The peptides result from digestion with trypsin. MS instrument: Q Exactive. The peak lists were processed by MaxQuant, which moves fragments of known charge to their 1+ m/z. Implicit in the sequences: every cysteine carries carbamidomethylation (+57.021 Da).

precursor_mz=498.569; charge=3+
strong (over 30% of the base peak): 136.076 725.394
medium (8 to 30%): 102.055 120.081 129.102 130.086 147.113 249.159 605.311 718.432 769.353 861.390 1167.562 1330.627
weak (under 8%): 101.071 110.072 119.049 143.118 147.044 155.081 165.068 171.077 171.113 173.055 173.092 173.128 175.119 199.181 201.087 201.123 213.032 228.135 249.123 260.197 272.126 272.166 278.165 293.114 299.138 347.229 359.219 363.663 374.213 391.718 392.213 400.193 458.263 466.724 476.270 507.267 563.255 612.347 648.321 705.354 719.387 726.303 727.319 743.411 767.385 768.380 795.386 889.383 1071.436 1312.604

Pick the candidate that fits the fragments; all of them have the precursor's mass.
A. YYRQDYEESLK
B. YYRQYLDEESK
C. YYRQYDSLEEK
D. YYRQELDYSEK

Candidate A. Matched fragment ions of the b and y series: 10 for A, 3 for B, 5 for C and 3 for D.

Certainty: near certain, 99%
Matched peaks: 101.071 immonium Q, 102.055 immonium E, 129.102 y1-H2O, 130.086 y1-NH3, 136.076 immonium Y, 147.113 y1, 173.128 internal SL-CO, 201.123 internal SL, 260.197 y2, 293.114 internal YE, 299.138 a2, 347.229 y3, 363.663 b5^2, 400.193 internal RQD, 458.263 y4-H2O, 476.270 y4, 563.255 internal YRQD, 605.311 y5, 768.380 y6, 861.390 a6, 889.383 b6, 1167.562 y9, 1312.604 y10-H2O, 1330.627 y10